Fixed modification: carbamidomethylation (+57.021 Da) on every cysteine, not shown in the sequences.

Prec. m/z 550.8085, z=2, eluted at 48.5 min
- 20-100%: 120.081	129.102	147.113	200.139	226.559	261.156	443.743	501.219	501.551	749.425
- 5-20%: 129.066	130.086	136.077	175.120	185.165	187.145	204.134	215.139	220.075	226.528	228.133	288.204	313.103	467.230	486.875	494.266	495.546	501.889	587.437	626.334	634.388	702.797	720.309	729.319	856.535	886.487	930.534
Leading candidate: LTHDIFIGGK
Est. probability: 99%
Other possibilities: none
Modifications: none
Elemental formula: C51H81N13O14
From protein: Pyruvate carboxylase (FOMPIDRAFT_1023509, S8FHS0)
Position in protein: 477-486
Precursor neutral mass: 1099.602 Da
Residues the ladder does not order: I5-I7
Assignments:
- imm F, 120.081
- y1-H2O, 129.102
- y1-NH3, 130.086
- y1, 147.113
- a2, 187.145
- y2, 204.134
- b2, 215.139
- IGG internal, 228.133
- y3, 261.156
- y8++, 443.743
- b4, 467.230
- y9++, 494.266
- y6, 634.388
- y7, 749.425
- y8, 886.487

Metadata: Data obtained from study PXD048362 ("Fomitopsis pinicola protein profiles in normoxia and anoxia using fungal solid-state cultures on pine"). Biological source: Fomitopsis pinicola. The proteins were cleaved with trypsin. Spectra were acquired on Orbitrap Exploris 480.